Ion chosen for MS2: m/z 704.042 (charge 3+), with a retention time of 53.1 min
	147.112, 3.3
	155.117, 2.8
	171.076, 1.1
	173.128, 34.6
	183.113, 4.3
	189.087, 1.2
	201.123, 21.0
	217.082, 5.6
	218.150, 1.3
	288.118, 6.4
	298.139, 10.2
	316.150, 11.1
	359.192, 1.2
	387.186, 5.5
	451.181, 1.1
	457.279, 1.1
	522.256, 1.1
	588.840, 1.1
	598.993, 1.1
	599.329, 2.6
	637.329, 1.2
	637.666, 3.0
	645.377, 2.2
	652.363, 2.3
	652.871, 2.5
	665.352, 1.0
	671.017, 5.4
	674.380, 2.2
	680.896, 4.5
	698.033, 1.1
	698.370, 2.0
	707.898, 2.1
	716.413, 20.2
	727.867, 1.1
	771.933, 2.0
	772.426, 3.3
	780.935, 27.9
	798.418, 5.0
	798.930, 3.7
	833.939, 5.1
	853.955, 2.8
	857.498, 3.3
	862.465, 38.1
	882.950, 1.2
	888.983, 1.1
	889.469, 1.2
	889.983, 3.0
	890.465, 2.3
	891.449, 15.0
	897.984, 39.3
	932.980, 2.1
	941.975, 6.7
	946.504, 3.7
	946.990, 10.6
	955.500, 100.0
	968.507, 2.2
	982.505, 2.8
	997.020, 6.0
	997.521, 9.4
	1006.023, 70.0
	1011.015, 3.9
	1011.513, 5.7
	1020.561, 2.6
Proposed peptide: VTDAYEAAIRYPFRPAAAK [secure]
Backbone bonds with an ion: 14 of 18 | Protein: Apolipophorins (100120378, A0A7M7G5E8) | Protein positions: 3191-3209 | Neutral mass: 2109.104 Da | Residues the ladder does not order: P12-R14, P15-A17
Ion assignments:
	147.112, 3.3 [y1]
	155.117, 2.8 [?]
	171.076, 1.1 [?]
	173.128, 34.6 [a2]
	183.113, 4.3 [b2-H2O]
	189.087, 1.2 [internal-TD-CO]
	201.123, 21.0 [b2]
	217.082, 5.6 [internal-TD]
	218.150, 1.3 [y2]
	288.118, 6.4 [internal-TDA]
	298.139, 10.2 [b3-H2O]
	316.150, 11.1 [b3]
	359.192, 1.2 [a4]
	387.186, 5.5 [b4]
	451.181, 1.1 [internal-TDAY]
	457.279, 1.1 [y5]
	522.256, 1.1 [?]
	588.840, 1.1 [y10^2]
	598.993, 1.1 [y16^3]
	599.329, 2.6 [?]
	637.329, 1.2 [?]
	637.666, 3.0 [?]
	645.377, 2.2 [y11^2]
	652.363, 2.3 [?]
	652.871, 2.5 [?]
	665.352, 1.0 [?]
	671.017, 5.4 [y18^3]
	674.380, 2.2 [?]
	680.896, 4.5 [y12^2]
	698.033, 1.1 [precursor-H2O^3]
	698.370, 2.0 [precursor-NH3^3]
	707.898, 2.1 [y13-NH3^2]
	716.413, 20.2 [y13^2]
	727.867, 1.1 [?]
	771.933, 2.0 [y14-H2O^2]
	772.426, 3.3 [y14-NH3^2]
	780.935, 27.9 [y14^2]
	798.418, 5.0 [?]
	798.930, 3.7 [?]
	833.939, 5.1 [?]
	853.955, 2.8 [y15-NH3^2]
	857.498, 3.3 [y8]
	862.465, 38.1 [y15^2]
	882.950, 1.2 [?]
	888.983, 1.1 [y16-H2O^2]
	889.469, 1.2 [y16-NH3^2]
	889.983, 3.0 [?]
	890.465, 2.3 [?]
	891.449, 15.0 [?]
	897.984, 39.3 [y16^2]
	932.980, 2.1 [?]
	941.975, 6.7 [?]
	946.504, 3.7 [?]
	946.990, 10.6 [b17^2]
	955.500, 100.0 [y17^2]
	968.507, 2.2 [?]
	982.505, 2.8 [b18^2]
	997.020, 6.0 [y18-H2O^2]
	997.521, 9.4 [y18-H2O^2 isotope]
	1006.023, 70.0 [y18^2]
	1011.015, 3.9 [?]
	1011.513, 5.7 [?]
	1020.561, 2.6 [y9]

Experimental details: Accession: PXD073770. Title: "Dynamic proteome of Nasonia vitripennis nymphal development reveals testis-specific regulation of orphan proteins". Biological source: Nasonia vitripennis. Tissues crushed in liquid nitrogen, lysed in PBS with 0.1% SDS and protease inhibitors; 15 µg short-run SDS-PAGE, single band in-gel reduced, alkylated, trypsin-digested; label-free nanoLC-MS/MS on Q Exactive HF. Proteins were digested with trypsin. Spectrometer: Q Exactive HF.